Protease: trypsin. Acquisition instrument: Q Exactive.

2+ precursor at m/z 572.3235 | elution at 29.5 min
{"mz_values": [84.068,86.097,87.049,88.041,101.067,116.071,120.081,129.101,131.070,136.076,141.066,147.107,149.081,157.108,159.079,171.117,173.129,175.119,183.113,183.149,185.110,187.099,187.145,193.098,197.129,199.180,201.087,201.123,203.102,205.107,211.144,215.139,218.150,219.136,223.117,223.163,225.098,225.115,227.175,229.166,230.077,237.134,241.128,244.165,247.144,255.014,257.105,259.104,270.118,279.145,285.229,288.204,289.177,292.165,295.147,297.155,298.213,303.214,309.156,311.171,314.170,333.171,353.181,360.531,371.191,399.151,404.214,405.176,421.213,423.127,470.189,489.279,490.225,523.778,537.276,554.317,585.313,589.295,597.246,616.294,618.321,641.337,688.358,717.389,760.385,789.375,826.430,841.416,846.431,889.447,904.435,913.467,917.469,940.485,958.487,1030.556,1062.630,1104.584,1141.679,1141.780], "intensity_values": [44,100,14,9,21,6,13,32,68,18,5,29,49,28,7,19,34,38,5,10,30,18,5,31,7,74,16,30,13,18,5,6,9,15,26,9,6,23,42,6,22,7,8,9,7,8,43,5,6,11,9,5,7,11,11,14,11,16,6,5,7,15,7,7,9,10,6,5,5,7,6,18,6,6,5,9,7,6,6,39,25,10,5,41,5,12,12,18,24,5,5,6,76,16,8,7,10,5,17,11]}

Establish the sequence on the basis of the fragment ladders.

The neutral mass is 1142.632 Da for the 2+ precursor at m/z 572.3235.

y ladder, starting at 19.018 for water plus a proton, read from the C-terminus:
y2 303.214: +284.196 = possibly K + R
y ion 489.279: +186.065 = possibly W, or A + D, or E + G
y ion 618.321: +129.042 = E
y ion 717.389: +99.068 = V
y ion 846.431: +129.042 = E
y ion 917.469: +71.038 = A
y ion 1030.556: +113.087 = L/I
Mass difference, last y ion to MH+: 113.08 = L/I

b fragments, read from the N-terminus, starting with one proton (1.007):
b2 227.175: +226.168 = maybe L/I + L/I
b3 298.213: +71.038 = A

Partial sequence: LLAEVE{186.065}{284.196}. L stands for leucine or isoleucine, which have the same mass.

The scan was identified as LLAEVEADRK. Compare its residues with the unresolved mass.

The gap of 186.065 is AD, calculated 186.064.
The gap of 284.196 is RK, calculated 284.196.
Peptide mass: 1142.630 Da (calculated).

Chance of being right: 99%
Interpreted peaks:
86.097,L/I immonium
917.469,y8
199.180,a2
227.175,b2
717.389,y6
129.101,y1-H2O
618.321,y5
846.431,y7
489.279,y4
303.214,y2
298.213,b3
88.041,D immonium
1030.556,y9
314.170,int LAE